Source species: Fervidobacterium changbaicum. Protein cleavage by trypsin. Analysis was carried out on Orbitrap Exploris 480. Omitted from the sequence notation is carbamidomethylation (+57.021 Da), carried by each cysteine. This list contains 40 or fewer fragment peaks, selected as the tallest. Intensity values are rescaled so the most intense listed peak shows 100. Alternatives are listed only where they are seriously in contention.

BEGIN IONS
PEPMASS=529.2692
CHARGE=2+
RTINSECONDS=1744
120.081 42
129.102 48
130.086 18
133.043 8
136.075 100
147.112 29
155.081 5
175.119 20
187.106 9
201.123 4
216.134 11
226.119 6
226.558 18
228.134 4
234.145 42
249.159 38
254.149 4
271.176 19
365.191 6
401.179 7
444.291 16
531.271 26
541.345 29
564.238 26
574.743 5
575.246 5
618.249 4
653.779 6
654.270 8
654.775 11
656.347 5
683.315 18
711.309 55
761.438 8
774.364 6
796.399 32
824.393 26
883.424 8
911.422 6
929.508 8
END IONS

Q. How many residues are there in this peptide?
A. Length: 8 residues.

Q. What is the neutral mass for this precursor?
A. That works out to 1056.524 Da: (m/z − 1.00728) × 2.

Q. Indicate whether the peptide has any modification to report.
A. No, none to report.

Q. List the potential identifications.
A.
- RDEYFISK (high, 99%)

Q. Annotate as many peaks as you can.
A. 120.081 is imm F, 129.102 is y_1-H2O, 130.086 is y_1-NH3, 136.075 is imm Y, 147.112 is y_1, 201.123 is internal-IS, 216.134 is y_2-H2O, 234.145 is y_2, 401.179 is b_3, 564.238 is b_4, 683.315 is a_5, 711.309 is b_5, 796.399 is a_6, 824.393 is b_6, 883.424 is y_7-H2O, 911.422 is b_7

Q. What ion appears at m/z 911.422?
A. The ion at m/z 911.422 is b_7, corresponding to the first 7 residues (RDEYFIS), charge 1+.